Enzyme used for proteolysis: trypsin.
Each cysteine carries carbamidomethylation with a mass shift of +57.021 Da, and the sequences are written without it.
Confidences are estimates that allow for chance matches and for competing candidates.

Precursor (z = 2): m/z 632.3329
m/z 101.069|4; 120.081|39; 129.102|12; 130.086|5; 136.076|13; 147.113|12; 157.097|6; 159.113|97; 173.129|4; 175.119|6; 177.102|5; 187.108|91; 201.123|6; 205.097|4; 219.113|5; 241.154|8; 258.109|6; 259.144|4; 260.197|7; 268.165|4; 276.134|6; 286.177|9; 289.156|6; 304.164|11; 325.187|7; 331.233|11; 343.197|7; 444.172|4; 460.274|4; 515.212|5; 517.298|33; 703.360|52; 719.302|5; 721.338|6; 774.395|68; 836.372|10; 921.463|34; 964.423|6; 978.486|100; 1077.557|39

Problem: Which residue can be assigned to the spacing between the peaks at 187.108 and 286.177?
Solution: The peaks are 99.069 apart, matching valine (V) with residue mass 99.068.

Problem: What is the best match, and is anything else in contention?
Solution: SVVGFAADGEALK
Match probability: 99%

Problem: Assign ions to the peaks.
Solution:
ion	m/z
y10	978.486
a2	159.113
b2	187.108
y8	774.395
y7	703.360
y11	1077.557
imm. F	120.081
y9	921.463
y5	517.298
y1-H2O	129.102
y1	147.113
y3	331.233
internal-VGF	304.164
b3	286.177
b4	343.197
b4-H2O	325.187
y2	260.197
internal-VG	157.097
internal-GFA	276.134
internal-AAD	258.109
internal-FA	219.113
y1-NH3	130.086
internal-GF-CO	177.102
internal-GF	205.097
b3-H2O	268.165
y4	460.274

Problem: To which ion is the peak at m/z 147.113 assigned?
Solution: That's y1 at m/z 147.113, in other words the last residue (K), charge 1+.